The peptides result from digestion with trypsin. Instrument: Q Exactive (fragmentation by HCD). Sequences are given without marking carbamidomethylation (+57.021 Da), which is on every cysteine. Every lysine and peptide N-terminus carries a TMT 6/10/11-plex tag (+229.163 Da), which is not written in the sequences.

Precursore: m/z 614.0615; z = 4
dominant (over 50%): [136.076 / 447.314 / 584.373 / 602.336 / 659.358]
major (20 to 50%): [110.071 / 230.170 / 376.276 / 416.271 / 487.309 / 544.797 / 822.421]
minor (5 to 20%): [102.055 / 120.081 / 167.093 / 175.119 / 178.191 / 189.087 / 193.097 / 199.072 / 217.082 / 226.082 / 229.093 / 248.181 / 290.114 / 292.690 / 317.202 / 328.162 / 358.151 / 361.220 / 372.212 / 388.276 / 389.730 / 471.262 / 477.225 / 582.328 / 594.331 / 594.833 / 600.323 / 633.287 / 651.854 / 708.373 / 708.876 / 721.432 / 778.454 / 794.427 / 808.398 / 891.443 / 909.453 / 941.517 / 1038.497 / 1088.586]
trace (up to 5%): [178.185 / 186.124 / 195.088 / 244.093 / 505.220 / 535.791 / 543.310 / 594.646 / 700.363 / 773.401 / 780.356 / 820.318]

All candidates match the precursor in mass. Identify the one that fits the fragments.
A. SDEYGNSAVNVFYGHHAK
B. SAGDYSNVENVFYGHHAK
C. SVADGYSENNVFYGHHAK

Result: C, SVADGYSENNVFYGHHAK.

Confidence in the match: firm, 99%
Identified fragments: 376.276 (y1); 447.314 (y2); 584.373 (y3); 292.690 (y3++); 721.432 (y4); 361.220 (y4++); 778.454 (y5); 389.730 (y5++); 941.517 (y6); 471.262 (y6++); 1088.586 (y7); 544.797 (y7++); 594.331 (y8++); 708.373 (y10++); 317.202 (b1); 416.271 (b2); 487.309 (b3); 602.336 (b4); 659.358 (b5); 822.421 (b6); 909.453 (b7); 1038.497 (b8); 891.443 (b7-H2O); 388.276 (a2); 794.427 (a6); 167.093 (internal GH-CO); 189.087 (internal SE-CO); 195.088 (internal GH); 199.072 (internal SE-H2O); 217.082 (internal SE); 226.082 (internal EN-H2O); 229.093 (internal NN); 244.093 (internal EN); 328.162 (internal NNV); 358.151 (internal YGH); 505.220 (internal FYGH); 102.055 (imm. E); 110.071 (imm. H); 120.081 (imm. F); 136.076 (imm. Y); 230.170 (tag ion); 594.833 (y8++ isotope); 708.876 (y10++ isotope)